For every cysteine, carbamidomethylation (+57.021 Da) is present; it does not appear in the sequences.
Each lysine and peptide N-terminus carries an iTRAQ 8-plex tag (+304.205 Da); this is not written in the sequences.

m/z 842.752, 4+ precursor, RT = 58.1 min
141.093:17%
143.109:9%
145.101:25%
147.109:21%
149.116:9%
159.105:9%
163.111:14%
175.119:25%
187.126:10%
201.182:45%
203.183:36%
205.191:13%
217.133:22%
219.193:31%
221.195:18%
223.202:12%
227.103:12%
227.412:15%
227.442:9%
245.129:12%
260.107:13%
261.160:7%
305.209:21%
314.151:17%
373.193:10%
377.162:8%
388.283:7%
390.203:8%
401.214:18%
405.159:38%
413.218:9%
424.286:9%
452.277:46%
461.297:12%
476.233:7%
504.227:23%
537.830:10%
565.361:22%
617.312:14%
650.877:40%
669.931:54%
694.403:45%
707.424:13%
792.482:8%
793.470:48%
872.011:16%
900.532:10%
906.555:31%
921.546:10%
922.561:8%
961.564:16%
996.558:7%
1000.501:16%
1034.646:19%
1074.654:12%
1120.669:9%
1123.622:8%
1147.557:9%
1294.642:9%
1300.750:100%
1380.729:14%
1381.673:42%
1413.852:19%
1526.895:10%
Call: FLEVIKPFCVILPEIQKPER (near certain)
Calculated mass: 3366.9870 Da
Backbone bonds with an ion: 14 of 19
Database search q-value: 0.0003
Precursor neutral mass: 3366.979 Da
Order not fixed by the main ion series: P7-C9, P13-E14, Q16-K17, P18-E19
Labelled peaks:
175.12 y1
217.13 int PF-CO
227.10 int PE
245.13 int PF
260.11 int CV
305.21 tag ion
401.21 y3
405.16 int PFC
424.29 a1
452.28 b1
504.23 int PFCV
537.83 y6++
565.36 b2
617.31 int PFCVI
650.88 y8++
669.93 b6++
694.40 b3
707.42 y9++
793.47 b4
872.01 b9++
906.56 b5
921.55 b10++
961.56 y5
1034.65 b12++
1074.65 y6
1300.75 y8
1413.85 y9
1526.90 y10

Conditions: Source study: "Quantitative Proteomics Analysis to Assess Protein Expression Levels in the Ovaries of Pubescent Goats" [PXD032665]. Sample origin: Capra hircus. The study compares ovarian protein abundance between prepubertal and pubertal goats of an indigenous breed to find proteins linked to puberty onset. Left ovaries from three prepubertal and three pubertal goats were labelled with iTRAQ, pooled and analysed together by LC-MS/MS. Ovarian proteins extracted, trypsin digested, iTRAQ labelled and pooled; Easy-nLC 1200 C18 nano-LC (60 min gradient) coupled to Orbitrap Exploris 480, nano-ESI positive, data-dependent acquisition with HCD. Recorded for this sample: strain: Anhui white goat; material: ovary; itraq mix: prepubertal and pubertal ovaries. Protein digestion was performed with trypsin.